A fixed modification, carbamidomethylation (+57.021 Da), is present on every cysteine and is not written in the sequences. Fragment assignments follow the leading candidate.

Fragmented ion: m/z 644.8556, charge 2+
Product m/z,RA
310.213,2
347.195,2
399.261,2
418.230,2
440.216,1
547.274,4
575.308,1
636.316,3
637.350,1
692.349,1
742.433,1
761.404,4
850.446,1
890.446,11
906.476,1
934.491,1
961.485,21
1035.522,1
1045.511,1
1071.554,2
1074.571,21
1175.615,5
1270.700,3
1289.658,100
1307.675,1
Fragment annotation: 347.195 -> y3, 418.230 -> y4, 547.274 -> y5, 761.404 -> y6, 890.446 -> y7, 961.485 -> y8, 1074.571 -> y9, 1175.615 -> y10, 399.261 -> b4, 742.433 -> b6, 1071.554 -> b9, 310.213 -> b3-H2O
Assignment: LTIAEK[hydroxyisobutyryl]EAEAK
P(correct): 90%
Elemental formula: C56H97N13O21
Calculated mass: 1287.6922 Da
Explained intensity: 38%
Bond coverage: 9 of 10
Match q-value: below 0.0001
From protein: Bifunctional glutamate/proline--tRNA ligase (Eprs1, Q8CGC7)
Position in protein: 1390-1400
Precursor neutral mass: 1287.697 Da

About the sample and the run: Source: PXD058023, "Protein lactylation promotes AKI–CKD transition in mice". Organism(s): Mus musculus. The study asks whether protein lactylation drives the transition from acute kidney injury to chronic kidney disease in mice. Severe and moderate ischemic AKI models (35 or 25 min bilateral renal ischemia) were compared, and the lactylome of kidney tissue was profiled over time after injury. Conditions of this sample: material: kidney. Digestion of the proteins employed trypsin. MS/MS acquired on timsTOF Pro. Multiply charged fragments may be listed at their singly charged m/z, since the data were charge-deconvoluted.